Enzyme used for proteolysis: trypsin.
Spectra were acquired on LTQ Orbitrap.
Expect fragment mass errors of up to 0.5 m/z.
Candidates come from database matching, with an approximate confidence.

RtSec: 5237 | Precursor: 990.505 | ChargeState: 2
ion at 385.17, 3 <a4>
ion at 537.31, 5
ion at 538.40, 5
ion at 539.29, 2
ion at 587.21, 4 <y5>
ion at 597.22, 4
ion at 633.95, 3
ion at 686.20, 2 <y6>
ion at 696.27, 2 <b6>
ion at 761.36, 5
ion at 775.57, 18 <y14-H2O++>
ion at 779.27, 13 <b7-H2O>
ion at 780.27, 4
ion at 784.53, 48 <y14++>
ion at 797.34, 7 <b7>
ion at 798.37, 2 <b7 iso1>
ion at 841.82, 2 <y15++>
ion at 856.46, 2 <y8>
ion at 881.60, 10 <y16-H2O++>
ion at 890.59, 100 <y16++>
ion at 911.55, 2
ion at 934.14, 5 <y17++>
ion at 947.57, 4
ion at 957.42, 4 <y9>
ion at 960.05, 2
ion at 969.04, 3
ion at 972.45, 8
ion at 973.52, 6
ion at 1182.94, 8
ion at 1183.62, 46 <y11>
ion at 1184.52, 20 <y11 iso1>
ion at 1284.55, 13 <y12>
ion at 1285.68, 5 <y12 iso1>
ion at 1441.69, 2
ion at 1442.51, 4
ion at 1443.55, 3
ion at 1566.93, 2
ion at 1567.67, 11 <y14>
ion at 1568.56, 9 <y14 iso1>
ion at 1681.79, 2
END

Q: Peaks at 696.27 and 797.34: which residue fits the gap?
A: Gap: 101.07 | Match: threonine (T) | Residue mass: 101.05

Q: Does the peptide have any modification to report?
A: Yes. What should be reported: a heavy SILAC label on K18.

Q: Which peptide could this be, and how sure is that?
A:
#1 LSPDPWTPETGLVTDAFK[Label:13C(6)] | 99%

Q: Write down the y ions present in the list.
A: y5, y6, y8, y9, y11, y12, y14, y15, y16 and y17.